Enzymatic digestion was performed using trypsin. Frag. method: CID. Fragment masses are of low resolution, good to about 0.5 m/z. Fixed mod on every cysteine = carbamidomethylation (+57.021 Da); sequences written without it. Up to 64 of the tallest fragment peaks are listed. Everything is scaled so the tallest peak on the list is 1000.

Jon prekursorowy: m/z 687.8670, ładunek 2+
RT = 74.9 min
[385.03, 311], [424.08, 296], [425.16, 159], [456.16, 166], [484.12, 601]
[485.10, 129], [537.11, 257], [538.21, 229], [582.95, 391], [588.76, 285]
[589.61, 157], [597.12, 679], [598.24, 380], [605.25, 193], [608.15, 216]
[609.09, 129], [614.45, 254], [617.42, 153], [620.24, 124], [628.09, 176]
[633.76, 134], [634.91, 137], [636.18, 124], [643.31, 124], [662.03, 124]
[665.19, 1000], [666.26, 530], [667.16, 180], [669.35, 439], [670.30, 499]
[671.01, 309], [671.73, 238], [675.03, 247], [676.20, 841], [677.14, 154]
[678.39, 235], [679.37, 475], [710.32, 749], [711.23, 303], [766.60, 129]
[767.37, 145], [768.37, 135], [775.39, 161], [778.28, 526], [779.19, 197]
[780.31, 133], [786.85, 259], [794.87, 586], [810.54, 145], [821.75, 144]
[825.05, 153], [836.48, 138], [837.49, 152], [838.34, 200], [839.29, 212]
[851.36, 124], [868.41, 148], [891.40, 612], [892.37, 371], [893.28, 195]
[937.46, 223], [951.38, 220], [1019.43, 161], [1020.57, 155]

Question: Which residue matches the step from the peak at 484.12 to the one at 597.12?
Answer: The distance between the peaks is 113.00, which fits the residue mass of leucine or isoleucine (L/I), 113.08.

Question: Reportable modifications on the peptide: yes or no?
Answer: Yes, specifically cyclisation to pyroglutamate on the N-terminus.

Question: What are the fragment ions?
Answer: y4 (424.08), y5 +I (537.11), y6 +A (608.15), y7 +G (665.19), y8 +L (778.28), y9 +L (891.40), y12++ +DAV (588.76), b4 (385.03), b5 +V (484.12), b6 +L (597.12), b7 +L (710.32), b9 +GA (838.34), b10 +I (951.38), a5 (456.16), b5 isotope (485.10), y7 isotope (666.26), b7 isotope (711.23), y8 isotope (779.19), y9 isotope (892.37)

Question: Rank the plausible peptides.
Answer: {"(-17.03)-QSDAVLLGAIGGYK": 0.99}

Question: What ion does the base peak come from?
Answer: The signal at m/z 665.19 is annotated y7: the last 7 residues (GAIGGYK), charge 1+.

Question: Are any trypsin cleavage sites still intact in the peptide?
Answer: It has none.

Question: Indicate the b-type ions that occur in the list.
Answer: b4, b5, b6, b7, b9 and b10.